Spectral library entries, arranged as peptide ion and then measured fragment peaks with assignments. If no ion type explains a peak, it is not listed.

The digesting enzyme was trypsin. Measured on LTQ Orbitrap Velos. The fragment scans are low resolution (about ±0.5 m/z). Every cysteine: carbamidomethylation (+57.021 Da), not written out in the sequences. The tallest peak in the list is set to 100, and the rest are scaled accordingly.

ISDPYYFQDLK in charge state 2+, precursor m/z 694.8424
201.10 [2] = b2
242.27 [1] = y2-H2O
260.27 [4] = y2
298.23 [11] = b3-H2O
316.25 [7] = b3
375.38 [7] = y3
503.42 [6] = y4
537.32 [72] = y8(2+)
594.89 [87] = y9(2+)
650.40 [52] = y5
651.45 [20] = y5 iso1
739.49 [13] = b6
813.47 [33] = y6
814.42 [18] = y6 iso1
886.48 [8] = b7
976.58 [13] = y7
977.56 [9] = y7 iso1
1014.50 [5] = b8
1056.59 [4] = y8-NH3
1073.52 [100] = y8
1074.54 [51] = y8 iso1
1129.58 [5] = b9
1188.49 [37] = y9
1189.51 [23] = y9 iso1
1242.54 [6] = b10
1243.69 [2] = b10 iso1
1257.63 [2] = y10-H2O
1258.61 [2] = y10-NH3
1275.67 [12] = y10
1276.60 [12] = y10 iso1
Confidence in the match: firm, 99%

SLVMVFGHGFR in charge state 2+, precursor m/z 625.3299
201.16 [9] = b2
282.34 [5] = b3-H2O
300.21 [24] = b3
322.25 [4] = y2
360.76 [8] = y6(2+)
379.23 [14] = y3
431.29 [12] = b4
475.80 [31] = y8(2+)
516.27 [27] = y4
525.50 [66] = y9(2+)
573.21 [59] = y5
574.27 [12] = y5 iso1
677.34 [6] = b6
720.45 [100] = y6
721.50 [35] = y6 iso1
819.52 [58] = y7
820.57 [17] = y7 iso1
871.57 [10] = b8
950.51 [45] = y8
951.54 [30] = y8 iso1
1049.61 [12] = y9
1050.62 [5] = y9 iso1
1075.63 [2] = b10
Confidence in the match: firm, 99%

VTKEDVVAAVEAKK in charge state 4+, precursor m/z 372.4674
147.05 [2] = y1
173.18 [5] = a2
201.15 [5] = b2
238.19 [5] = y4(2+)
287.55 [9] = b5(2+) or y5(2+)
323.07 [18] = y6(2+)
346.29 [4] = y3
408.35 [28] = y8(2+)
421.93 [7] = b8(2+)
429.70 [14] = y12(3+)
463.47 [100] = y13(3+)
475.38 [11] = y4
545.37 [18] = a5
573.32 [6] = b5
574.38 [8] = y5
575.43 [3] = y5 iso1
580.11 [7] = y11(2+)
645.37 [5] = y6
672.47 [10] = b6
673.53 [4] = b6 iso1
716.57 [2] = y7
Confidence in the match: firm, 99%

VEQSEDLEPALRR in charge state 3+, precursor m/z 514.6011
201.08 [5] = a2
229.13 [5] = b2
306.80 [2] = y5(2+)
427.98 [7] = y7(2+)
438.76 [3] = y11(3+)
485.52 [8] = y8(2+)
593.51 [33] = y10(2+)
648.69 [32] = y11-H2O(2+) or y11-NH3(2+)
657.53 [100] = y11(2+)
713.18 [9] = y12-H2O(2+) or y12-NH3(2+)
722.11 [18] = y12(2+)
Confidence in the match: firm, 99%

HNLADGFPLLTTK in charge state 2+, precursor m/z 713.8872
235.21 [5] = b2-NH3
252.21 [38] = b2
347.43 [47] = b3-H2O
436.27 [31] = b4
496.30 [15] = y9(2+)
534.29 [22] = b5-NH3
551.29 [44] = b5
590.37 [26] = b6-H2O or b11(2+)
672.64 [62] = y6
738.41 [18] = b7-NH3
755.43 [32] = b7
876.57 [84] = y8
877.74 [24] = y8 iso1
965.72 [32] = b9
966.59 [15] = b9 iso1
991.71 [40] = y9
1050.70 [10] = a10
1062.65 [100] = y10
1063.63 [27] = y10 iso1
1078.66 [20] = b10
1151.63 [10] = a11
1161.76 [12] = b11-H2O
1175.77 [53] = y11
1176.66 [50] = y11 iso1
1262.87 [12] = b12-H2O
1289.81 [38] = y12
1290.86 [15] = y12 iso1
Confidence in the match: firm, 99%

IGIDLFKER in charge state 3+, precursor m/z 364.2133
330.35 [7] = b6(2+)
404.45 [4] = y6(2+)
461.02 [13] = y7(2+)
489.49 [100] = y8(2+)
Confidence in the match: good, 95%